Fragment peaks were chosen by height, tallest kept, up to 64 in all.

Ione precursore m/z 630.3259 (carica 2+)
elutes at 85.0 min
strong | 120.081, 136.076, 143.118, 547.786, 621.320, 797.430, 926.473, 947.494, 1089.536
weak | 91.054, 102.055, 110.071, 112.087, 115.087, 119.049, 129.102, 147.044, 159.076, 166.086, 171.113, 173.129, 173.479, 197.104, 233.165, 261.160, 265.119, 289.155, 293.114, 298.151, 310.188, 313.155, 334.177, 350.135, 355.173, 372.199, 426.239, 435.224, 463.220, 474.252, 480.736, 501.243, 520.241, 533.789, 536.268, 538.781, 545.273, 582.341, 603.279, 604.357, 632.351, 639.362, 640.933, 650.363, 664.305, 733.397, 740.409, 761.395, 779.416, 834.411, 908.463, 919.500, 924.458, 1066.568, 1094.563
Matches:
* GLYEGTGRLFF (almost certain, 99%)
Calculated mass: 1258.6346 Da; Error: +2.1 ppm; Measured neutral mass: 1258.637 Da; Order taken from the database: G1-L2
Peak identities:
102.055  immonium E
112.087  immonium R-NH3
120.081  immonium F
136.076  immonium Y
143.118  a2
159.076  int(GT)
166.086  y1
171.113  b2
233.165  int(LF-CO)
261.160  int(LF)
265.119  int(YE-CO)
293.114  int(YE)
313.155  y2
334.177  b3
350.135  int(YEG)
372.199  int(GTGR)
426.239  y3
435.224  a4
463.220  b4
474.252  b9 2+
520.241  b5
536.268  y9-H2O 2+
538.781  b10-H2O 2+
545.273  y9 2+
547.786  b10 2+
582.341  y4
603.279  b6-H2O
621.320  precursor-H2O 2+
639.362  y5
740.409  y6
779.416  y7-H2O
797.430  y7
834.411  b8
908.463  y8-H2O
919.500  a9
926.473  y8
947.494  b9
1066.568  a10
1089.536  y9
1094.563  b10

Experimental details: Origin (species): Homo sapiens. Recorded for this sample: run type: fraction series; strain: SK-N-MC expressing HLA-A*02:01; material: cells; health: Ewing sarcoma; treatment: interferon gamma; dose: 100 IU/mL; time: 24 h; extract: HLA class I peptides (bb7.2 immunoprecipitation); fraction: 3. The peptides were analyzed without enzymatic digestion. Tandem mass spectra were obtained on Orbitrap Fusion by means of HCD fragmentation.